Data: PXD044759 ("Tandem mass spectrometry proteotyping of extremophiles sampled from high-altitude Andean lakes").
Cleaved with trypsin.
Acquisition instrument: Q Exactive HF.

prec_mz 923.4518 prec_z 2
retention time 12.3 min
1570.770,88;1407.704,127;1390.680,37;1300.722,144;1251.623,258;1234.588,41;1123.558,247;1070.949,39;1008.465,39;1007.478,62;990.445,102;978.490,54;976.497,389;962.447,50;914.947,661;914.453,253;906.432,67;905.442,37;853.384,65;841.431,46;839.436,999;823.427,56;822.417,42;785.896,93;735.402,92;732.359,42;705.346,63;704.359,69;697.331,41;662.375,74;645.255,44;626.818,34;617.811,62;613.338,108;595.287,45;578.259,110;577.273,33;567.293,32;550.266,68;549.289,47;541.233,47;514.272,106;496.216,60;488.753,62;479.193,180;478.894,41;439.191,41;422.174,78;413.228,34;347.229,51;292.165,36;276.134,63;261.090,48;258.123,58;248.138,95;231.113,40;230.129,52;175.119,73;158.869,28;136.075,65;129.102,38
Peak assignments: 136.08 -> imm(Y); 175.12 -> y1+; 248.14 -> a2+; 258.12 -> b2-H2O+; 276.13 -> b2+; 413.23 -> y3+; 422.17 -> b3-NH3+; 439.19 -> b3+; 479.19 -> b4-NH3+; 488.75 -> y8++; 496.22 -> b4+; 514.27 -> y4+; 567.29 -> a5+; 577.27 -> b5-H2O+; 578.26 -> b5-NH3+; 595.29 -> b5+; 613.34 -> y5+; 617.81 -> y10-NH3++; 704.36 -> y12++; 705.35 -> b6-H2O+; 785.90 -> y13++; 822.42 -> y7-NH3+; 839.44 -> y7+; 853.38 -> b7-NH3+; 914.45 -> p-H2O++; 914.95 -> p-NH3++; 976.50 -> y8+; 990.45 -> b8-NH3+; 1007.48 -> b8+; 1123.56 -> y9+; 1234.59 -> y10-NH3+; 1251.62 -> y10+; 1390.68 -> y12-NH3+; 1407.70 -> y12+; 1570.77 -> b13+
Best candidate: QFYGVQFHPEVTHTR
Reliability: 0.99
Runners-up: nothing close
Mods: none; Formula: C85H120N24O23; Calculated mass: 1844.8958 Da; Precursor error: -3.7 ppm; Intensity explained: 78%; Bonds covered: 12 of 14; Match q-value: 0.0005; Neutral mass: 1844.889 Da